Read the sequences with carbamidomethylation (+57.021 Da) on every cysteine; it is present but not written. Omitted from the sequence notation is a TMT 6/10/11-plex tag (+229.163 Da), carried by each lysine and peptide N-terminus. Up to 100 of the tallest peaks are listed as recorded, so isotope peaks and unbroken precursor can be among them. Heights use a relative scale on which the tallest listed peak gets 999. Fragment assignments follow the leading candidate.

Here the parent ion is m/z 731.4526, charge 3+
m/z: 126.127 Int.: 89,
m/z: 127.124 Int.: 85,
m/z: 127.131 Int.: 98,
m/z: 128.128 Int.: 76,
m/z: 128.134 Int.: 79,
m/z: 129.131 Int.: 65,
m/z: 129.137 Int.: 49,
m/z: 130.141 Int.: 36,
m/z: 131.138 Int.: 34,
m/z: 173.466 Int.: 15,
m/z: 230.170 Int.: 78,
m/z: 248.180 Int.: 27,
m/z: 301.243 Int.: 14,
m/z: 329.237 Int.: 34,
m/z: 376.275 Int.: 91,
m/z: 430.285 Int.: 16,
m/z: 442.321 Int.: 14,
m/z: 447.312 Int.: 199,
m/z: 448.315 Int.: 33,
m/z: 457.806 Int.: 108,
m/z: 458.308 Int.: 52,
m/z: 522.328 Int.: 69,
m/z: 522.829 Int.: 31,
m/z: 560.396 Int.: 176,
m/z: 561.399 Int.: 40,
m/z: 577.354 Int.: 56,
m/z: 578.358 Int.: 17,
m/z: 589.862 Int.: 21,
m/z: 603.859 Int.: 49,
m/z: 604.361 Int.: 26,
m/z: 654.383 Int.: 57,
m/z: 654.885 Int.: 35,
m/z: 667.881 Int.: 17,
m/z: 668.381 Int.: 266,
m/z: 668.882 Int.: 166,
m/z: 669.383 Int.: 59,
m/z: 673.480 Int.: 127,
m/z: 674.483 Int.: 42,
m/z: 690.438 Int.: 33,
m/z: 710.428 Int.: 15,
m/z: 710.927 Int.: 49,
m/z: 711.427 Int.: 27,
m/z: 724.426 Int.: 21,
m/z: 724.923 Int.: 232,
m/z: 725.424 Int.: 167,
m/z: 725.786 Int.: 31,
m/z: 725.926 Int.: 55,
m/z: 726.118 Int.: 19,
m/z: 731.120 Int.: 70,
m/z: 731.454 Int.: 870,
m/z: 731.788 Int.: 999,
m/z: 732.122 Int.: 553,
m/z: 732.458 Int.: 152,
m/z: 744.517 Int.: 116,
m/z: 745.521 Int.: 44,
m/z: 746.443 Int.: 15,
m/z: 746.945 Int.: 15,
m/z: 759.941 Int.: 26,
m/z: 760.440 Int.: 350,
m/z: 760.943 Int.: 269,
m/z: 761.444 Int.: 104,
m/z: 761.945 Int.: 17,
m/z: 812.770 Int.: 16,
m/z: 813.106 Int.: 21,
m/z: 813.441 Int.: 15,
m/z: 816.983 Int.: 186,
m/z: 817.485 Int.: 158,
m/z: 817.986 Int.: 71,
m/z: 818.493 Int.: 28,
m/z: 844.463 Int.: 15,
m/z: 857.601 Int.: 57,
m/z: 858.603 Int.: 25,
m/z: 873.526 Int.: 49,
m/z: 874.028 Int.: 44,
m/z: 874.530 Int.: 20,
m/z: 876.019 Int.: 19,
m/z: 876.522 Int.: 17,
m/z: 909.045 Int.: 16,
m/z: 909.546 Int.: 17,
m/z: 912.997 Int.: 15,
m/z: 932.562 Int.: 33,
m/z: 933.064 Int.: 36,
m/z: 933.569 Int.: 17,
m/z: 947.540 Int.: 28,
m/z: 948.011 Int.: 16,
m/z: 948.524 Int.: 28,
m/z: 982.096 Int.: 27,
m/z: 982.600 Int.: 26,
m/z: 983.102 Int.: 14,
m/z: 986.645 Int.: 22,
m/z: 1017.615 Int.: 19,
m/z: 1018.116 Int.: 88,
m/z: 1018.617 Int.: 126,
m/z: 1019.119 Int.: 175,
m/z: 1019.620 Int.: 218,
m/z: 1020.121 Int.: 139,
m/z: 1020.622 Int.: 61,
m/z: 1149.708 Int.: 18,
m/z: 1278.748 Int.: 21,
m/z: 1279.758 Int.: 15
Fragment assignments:
y(1) 376.28
y(2) 447.31
y(3) 560.40
y(4) 673.48
y(5) 744.52
y(6) 857.60
y(7) 986.65
y(8) 1149.71
y(9) 1278.75
y(11)^2 876.02
y(12)^2 932.56
b(1) 329.24
b(2) 442.32
b(4)^2 457.81
b(5)^2 522.33
b(6)^2 603.86
b(7)^2 668.38
b(8)^2 724.92
b(9)^2 760.44
b(10)^2 816.98
b(11)^2 873.53
b(12)^2 909.05
y(2)-NH3 430.29
a(1) 301.24
precursor^3 731.45
cleaved tag 230.17
tag reporter 126.13
tag reporter 127.12
tag reporter 127.13
tag reporter 128.13
tag reporter 128.13
tag reporter 129.13
tag reporter 129.14
tag reporter 130.14
tag reporter 131.14
y(2)+i 448.32
b(4)^2+i 458.31
b(5)^2+i 522.83
y(3)+i 561.40
b(6)^2+i 604.36
b(7)^2+i 668.88
b(7)^2+2i 669.38
y(4)+i 674.48
b(8)^2+i 725.42
b(8)^2+2i 725.93
precursor^3+i 731.79
precursor^3+2i 732.12
precursor^3+3i 732.46
y(5)+i 745.52
b(9)^2+i 760.94
b(9)^2+2i 761.44
b(9)^2+3i 761.95
b(10)^2+i 817.49
b(10)^2+2i 817.99
b(10)^2+3i 818.49
y(6)+i 858.60
b(11)^2+i 874.03
b(11)^2+2i 874.53
y(11)^2+i 876.52
b(12)^2+i 909.55
y(12)^2+i 933.06
y(12)^2+2i 933.57
y(9)+i 1279.76
Call: VIKDEYELALIAK
Chance of being right: 99%
Modifications: only the fixed ones
Molecular formula: C94[13C]12H177N18[15N]3O27
Precursor error: -3.5 ppm
Intensity explained: 81%
Bond coverage: 11 of 12
Neutral mass: 2191.336 Da
Order taken from the database: K3-D4

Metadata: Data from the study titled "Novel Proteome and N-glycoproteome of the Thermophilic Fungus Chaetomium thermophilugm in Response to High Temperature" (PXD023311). Species: Thermochaetoides thermophila. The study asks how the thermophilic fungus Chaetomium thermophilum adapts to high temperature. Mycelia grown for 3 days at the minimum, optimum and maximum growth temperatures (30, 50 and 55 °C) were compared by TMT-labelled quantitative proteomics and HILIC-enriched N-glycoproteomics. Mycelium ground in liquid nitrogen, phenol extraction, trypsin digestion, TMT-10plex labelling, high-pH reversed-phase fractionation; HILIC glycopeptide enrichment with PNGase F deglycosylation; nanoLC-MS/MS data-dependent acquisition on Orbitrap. Sample details: strain: CGMCC 3.17990; material: mycelium; medium: CCM medium; time: 3 days growth; temperature: 30, 50 and 55 °C mixed in one TMT set; fraction: 7. Protease: trypsin. These are HCD spectra acquired on Q Exactive Plus.